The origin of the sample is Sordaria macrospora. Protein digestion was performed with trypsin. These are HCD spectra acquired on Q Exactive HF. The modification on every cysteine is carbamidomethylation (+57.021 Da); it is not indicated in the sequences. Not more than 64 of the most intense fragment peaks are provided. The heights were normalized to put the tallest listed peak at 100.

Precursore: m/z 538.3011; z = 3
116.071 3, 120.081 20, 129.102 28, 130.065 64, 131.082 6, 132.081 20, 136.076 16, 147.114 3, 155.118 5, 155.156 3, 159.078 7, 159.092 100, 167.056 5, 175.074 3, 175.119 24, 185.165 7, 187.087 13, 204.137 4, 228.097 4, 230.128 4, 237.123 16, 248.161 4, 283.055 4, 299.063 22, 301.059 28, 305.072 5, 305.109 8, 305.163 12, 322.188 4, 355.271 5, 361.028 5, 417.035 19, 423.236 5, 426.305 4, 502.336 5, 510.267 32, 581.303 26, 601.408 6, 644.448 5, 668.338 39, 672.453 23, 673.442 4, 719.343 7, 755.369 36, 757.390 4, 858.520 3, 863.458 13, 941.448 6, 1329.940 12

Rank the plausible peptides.
KLIFVAWSSASTFR (99%)

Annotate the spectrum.
  175.119 y1
  322.188 y2
  423.236 y3
  510.267 y4
  581.303 y5
  668.338 y6
  755.369 y7
  941.448 y8
  355.271 b3
  502.336 b4
  601.408 b5
  858.520 b7
  305.163 y2-17
  131.082 int SA-28
  159.078 int SA
  120.081 imm. F
  159.092 imm. W

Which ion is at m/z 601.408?
The signal at m/z 601.408 is annotated b5: the first 5 residues (KLIFV), charge 1+.

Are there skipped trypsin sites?
Number missed: 1, directly after K1.